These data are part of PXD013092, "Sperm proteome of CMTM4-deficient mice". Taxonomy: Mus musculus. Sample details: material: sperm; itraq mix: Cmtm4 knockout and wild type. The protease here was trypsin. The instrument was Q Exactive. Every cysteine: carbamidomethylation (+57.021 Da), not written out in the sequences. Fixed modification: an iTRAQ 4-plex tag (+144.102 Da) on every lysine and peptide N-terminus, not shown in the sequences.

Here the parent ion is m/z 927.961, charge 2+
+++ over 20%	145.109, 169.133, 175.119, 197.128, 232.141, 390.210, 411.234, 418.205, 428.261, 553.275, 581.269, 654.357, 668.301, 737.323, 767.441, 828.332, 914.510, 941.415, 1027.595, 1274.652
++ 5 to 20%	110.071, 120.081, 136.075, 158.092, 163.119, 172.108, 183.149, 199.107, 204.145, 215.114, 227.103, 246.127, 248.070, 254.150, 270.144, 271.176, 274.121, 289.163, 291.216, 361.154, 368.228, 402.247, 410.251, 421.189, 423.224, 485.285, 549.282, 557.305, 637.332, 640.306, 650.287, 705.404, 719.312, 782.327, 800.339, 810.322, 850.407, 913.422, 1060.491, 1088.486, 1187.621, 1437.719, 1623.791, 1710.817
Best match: SGEYSCIFLPEPVGR
Certainty: secure, 99%
Mods: only the fixed ones
Matched intensity: 84%
Cleavages seen: 13 of 14
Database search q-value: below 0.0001
Organism: Mus musculus
Neutral mass: 1853.907 Da
Order not fixed by the main ion series: P12-V13
Peak assignments:
y(1) 175.119
y(4) 428.261
y(5) 557.305
y(6) 654.357
y(7) 767.441
y(8) 914.510
y(9) 1027.595
y(10) 1187.621
y(11) 1274.652
y(12) 1437.719
b(1) 232.141
b(2) 289.163
b(3) 418.205
b(4) 581.269
b(5) 668.301
b(6) 828.332
b(7) 941.415
b(8) 1088.486
b(13) 1623.791
y(1)-NH3 158.092
y(2)-NH3 215.114
y(4)-H2O 410.251
y(4)-NH3 411.234
y(6)-NH3 637.332
b(5)-H2O 650.287
b(6)-H2O 810.322
a(1) 204.145
a(3) 390.210
a(4) 553.275
a(5) 640.306
a(6) 800.339
a(7) 913.422
a(8) 1060.491
internal-PV-CO 169.133
internal-PV 197.128
internal-PE-CO 199.107
internal-PE 227.103
internal-CI-CO 246.127
internal-SC 248.070
internal-PVG 254.150
internal-CI 274.121
internal-SCI 361.154
internal-CIF 421.189
internal-PEPV 423.224
F immonium 120.081
Y immonium 136.075
tag ion 145.109